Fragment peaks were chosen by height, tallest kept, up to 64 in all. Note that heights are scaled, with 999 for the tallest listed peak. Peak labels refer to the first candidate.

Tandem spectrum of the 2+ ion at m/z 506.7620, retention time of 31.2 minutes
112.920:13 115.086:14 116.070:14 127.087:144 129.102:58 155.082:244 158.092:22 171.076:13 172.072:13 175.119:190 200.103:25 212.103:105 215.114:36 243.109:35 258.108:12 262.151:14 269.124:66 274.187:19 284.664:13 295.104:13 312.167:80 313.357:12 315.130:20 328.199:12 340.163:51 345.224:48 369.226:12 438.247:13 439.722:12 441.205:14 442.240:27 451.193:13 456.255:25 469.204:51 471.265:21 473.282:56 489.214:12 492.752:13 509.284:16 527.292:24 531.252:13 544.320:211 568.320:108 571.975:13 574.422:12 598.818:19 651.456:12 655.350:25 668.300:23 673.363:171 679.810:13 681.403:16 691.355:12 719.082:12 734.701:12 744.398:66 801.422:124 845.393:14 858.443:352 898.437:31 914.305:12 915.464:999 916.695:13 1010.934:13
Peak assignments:
127.087: a2+
155.082: b2+
158.092: y1-NH3+
172.072: internal-GGG
175.119: y1+
200.103: internal-AQ
212.103: b3+
243.109: internal-GGGA
258.108: internal-GAE
269.124: b4+
274.187: y2+
312.167: a5+
315.130: internal-GGAE
328.199: y3-NH3+
340.163: b5+
345.224: y3+
451.193: b6-H2O+
456.255: y4-NH3+
469.204: b6+
473.282: y4+
527.292: y5-NH3+
544.320: y5+
655.350: y6-H2O+
668.300: b8+
673.363: y6+
744.398: y7+
801.422: y8+
858.443: y9+
898.437: y10-NH3+
915.464: y10+
Assignment: PGGGAEAQAVR (99%)
Monoisotopic mass: 1011.5098 Da; Mass error: -0.3 ppm; Intensity explained: 84%; Cleavages seen: 10 of 10; Source protein: Filamin-C (FLNC, Q14315); Organism: Homo sapiens; Neutral mass: 1011.509 Da; Order taken from the database: none

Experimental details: Material from Homo sapiens was analysed. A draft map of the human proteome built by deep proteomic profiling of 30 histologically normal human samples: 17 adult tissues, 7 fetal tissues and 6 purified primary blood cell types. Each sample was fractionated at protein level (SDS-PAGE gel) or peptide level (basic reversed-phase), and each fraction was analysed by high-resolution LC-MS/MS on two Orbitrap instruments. Experimental condition: clinical group: histologically normal; time: adult; material: gallbladder; extract: basic reversed-phase peptide fractionation; method: basic reversed-phase fractionation, LTQ Orbitrap Elite; fraction: 14. The data were collected using HCD fragmentation.